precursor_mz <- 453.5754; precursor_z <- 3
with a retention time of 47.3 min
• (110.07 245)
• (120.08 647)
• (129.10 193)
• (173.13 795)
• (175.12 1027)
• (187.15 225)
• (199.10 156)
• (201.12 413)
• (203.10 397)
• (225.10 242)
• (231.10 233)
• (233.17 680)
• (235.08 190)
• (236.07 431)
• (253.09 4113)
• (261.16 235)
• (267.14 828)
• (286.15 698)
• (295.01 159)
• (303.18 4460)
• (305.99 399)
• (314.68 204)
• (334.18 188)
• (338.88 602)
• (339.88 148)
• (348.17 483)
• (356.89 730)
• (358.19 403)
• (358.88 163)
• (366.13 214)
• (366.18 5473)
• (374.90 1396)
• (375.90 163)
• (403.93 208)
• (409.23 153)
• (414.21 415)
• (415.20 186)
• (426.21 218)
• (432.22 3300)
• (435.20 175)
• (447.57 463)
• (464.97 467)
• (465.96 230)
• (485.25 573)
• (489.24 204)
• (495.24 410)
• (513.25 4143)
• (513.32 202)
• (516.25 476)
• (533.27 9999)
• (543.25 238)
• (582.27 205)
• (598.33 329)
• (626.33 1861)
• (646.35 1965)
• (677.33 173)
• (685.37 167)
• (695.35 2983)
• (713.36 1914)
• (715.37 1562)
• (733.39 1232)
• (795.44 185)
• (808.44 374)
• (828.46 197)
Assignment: DHLFLSLTEQR
Match probability: 99%
Molecular formula: C60H95N17O19; Calculated monoisotopic mass: 1357.6990 Da; Bonds covered: 9 of 10; Measured neutral mass: 1357.704 Da
Ion assignments: 110.07: imm H; 120.08: imm F; 173.13: LS-CO internal; 175.12: y1; 201.12: LS internal; 203.10: TE-CO internal; 225.10: a2; 231.10: TE internal; 233.17: LF-CO internal; 235.08: b2-H2O; 253.09: b2; 261.16: LF internal; 267.14: y4(2+); 286.15: y2-NH3; 303.18: y2; 314.68: y5-H2O(2+); 348.17: b3-H2O; 358.19: y6-H2O(2+); 366.18: b3; 414.21: y3-H2O; 415.20: y3-NH3; 432.22: y3; 447.57: p-H2O(3+); 485.25: a4; 495.24: b4-H2O; 513.25: b4; 516.25: y4-NH3; 533.27: y4; 626.33: b5; 646.35: y5; 685.37: a6; 695.35: b6-H2O; 713.36: b6; 715.37: y6-H2O; 733.39: y6; 808.44: b7-H2O; 828.46: y7-H2O

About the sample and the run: The sample was sourced from Homo sapiens. Acquired with HCD fragmentation.